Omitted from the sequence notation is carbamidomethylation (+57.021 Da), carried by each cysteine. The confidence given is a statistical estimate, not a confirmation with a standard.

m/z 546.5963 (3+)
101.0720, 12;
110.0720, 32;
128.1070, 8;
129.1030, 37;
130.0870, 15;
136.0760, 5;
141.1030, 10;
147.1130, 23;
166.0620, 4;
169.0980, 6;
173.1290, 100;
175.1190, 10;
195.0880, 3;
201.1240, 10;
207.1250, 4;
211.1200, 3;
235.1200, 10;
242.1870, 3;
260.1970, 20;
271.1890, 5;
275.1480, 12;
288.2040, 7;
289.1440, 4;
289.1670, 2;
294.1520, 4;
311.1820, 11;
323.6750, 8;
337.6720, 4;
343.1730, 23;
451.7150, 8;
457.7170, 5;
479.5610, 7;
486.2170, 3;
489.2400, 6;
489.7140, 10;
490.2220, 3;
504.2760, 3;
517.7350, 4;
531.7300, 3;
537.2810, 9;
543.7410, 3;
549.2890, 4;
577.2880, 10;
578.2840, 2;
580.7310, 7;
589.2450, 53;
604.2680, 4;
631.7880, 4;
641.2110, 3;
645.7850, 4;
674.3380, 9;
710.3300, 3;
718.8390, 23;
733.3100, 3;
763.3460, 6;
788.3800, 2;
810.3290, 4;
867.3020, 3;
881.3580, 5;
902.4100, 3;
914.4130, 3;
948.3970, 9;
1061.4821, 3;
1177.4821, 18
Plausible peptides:
1. ARDPHLSQEDAENR - probable
Modifications: none
Elemental formula: C65H104N24O26
Theoretical neutral mass: 1636.7554 Da
Precursor error: +7.1 ppm
Bonds covered: 8 of 13
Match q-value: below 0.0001
Protein's organism: Neurospora crassa
Stretches of unproven order: A1-D3, P4-H5, S7-Q8, A11-E12
Annotated peaks:
- imm(Q), 101.0720
- imm(H), 110.0720
- y1, 175.1190
- b2-NH3, 211.1200
- b5^2, 289.1440
- y2, 289.1670
- b3, 343.1730
- y4, 489.2400
- a5, 549.2890
- b5, 577.2880
- y5, 604.2680
- y6, 733.3100
- y8, 948.3970
- y9, 1061.4821

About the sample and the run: Species of origin: Neurospora crassa. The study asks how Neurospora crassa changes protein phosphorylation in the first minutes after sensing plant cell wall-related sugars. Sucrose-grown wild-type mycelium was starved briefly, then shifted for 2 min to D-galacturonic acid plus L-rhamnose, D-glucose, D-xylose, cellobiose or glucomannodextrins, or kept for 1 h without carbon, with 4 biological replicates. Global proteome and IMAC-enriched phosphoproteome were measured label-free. Sample details: strain: FGSC 2489; genotype: wild type; medium: Vogel's salts, pre-grown on 2% sucrose; treatment: D-galacturonic acid + L-rhamnose; dose: 1 mM each; time: 2 minute. The sample was digested using trypsin. Instrument for these spectra: Q Exactive.